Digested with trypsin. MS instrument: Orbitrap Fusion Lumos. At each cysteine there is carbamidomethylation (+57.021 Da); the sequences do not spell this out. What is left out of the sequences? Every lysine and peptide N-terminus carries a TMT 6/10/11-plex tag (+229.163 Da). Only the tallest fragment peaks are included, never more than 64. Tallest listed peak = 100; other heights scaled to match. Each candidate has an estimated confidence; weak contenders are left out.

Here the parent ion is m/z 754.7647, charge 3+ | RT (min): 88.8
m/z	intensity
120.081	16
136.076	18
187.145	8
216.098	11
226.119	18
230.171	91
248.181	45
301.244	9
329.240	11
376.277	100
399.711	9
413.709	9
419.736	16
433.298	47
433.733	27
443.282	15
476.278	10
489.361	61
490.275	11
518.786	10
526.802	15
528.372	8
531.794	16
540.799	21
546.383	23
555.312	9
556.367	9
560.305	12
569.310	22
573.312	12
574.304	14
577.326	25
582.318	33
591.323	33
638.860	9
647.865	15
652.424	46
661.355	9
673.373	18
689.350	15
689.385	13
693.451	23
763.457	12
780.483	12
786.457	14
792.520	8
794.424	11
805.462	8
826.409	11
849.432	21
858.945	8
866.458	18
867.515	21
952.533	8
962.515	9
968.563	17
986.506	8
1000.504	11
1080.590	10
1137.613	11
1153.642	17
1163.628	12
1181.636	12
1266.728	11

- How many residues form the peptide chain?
  Length: 15 residues.

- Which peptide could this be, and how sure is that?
  * TRYSELTTLTSQYIK [confident, 99%]

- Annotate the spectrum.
  376.277 -> y1, 489.361 -> y2, 652.424 -> y3, 780.483 -> y4, 867.515 -> y5, 968.563 -> y6, 866.458 -> b5, 433.733 -> b5++, 490.275 -> b6++, 1080.590 -> b7, 540.799 -> b7++, 1181.636 -> b8, 591.323 -> b8++, 647.865 -> b9++, 763.457 -> y4-NH3, 1266.728 -> y9-NH3, 849.432 -> b5-NH3, 962.515 -> b6-NH3, 531.794 -> b7-H2O++, 1163.628 -> b8-H2O, 582.318 -> b8-H2O++, 638.860 -> b9-H2O++, 689.385 -> b10-H2O++, 1153.642 -> a8, 216.098 -> int SQ, 136.076 -> Y immonium, 230.171 -> intact tag

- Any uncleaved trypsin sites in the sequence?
  No cut occurred after R2, so the count is 1.